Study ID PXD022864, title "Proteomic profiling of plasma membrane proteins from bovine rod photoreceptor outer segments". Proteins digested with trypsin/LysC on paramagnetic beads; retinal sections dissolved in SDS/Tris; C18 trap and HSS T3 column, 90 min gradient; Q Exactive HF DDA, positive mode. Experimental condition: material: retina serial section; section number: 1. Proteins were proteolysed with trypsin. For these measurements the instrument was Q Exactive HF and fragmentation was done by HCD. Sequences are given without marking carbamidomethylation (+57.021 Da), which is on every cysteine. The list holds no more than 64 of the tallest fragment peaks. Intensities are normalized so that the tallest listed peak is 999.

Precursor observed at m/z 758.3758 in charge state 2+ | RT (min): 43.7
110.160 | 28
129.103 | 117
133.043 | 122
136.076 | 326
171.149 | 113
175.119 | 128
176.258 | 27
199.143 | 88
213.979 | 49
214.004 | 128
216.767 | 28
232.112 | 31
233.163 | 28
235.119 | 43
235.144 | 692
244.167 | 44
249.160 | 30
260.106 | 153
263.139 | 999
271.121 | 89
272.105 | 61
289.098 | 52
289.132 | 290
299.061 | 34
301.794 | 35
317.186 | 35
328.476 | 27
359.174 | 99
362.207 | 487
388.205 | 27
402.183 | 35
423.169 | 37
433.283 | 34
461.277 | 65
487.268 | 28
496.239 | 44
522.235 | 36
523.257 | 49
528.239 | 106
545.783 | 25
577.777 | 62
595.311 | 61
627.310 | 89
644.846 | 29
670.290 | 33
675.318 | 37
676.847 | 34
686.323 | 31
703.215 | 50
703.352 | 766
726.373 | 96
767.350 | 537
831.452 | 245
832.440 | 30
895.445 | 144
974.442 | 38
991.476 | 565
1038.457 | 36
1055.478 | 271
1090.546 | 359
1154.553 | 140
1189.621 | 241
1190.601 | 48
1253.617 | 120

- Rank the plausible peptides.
  YVVVCKPM(ox)SNFR
ID confidence: 99%

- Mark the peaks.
  133.043 C(cam) immonium
136.076 Y immonium
171.149 internal-VV-28
175.119 y1
199.143 internal-VV
232.112 internal-VC-28
235.144 a2
260.106 internal-VC
263.139 b2
289.132 internal-CK
359.174 internal-VVC
362.207 b3
433.283 a4
461.277 b4
487.268 internal-VVCK
496.239 y8-64^2
523.257 y4
528.239 y8^2
577.777 y9^2
595.311 y10-64^2
627.310 y10^2
644.846 y11-64^2
670.290 y5
676.847 y11^2
703.352 y6-64
726.373 parent-64^2
767.350 y6
831.452 y7-64
895.445 y7
991.476 y8-64
1038.457 y8-17
1055.478 y8
1090.546 y9-64
1154.553 y9
1189.621 y10-64
1253.617 y10

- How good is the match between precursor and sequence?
  Expected m/z 758.3760; deviation -0.2 ppm.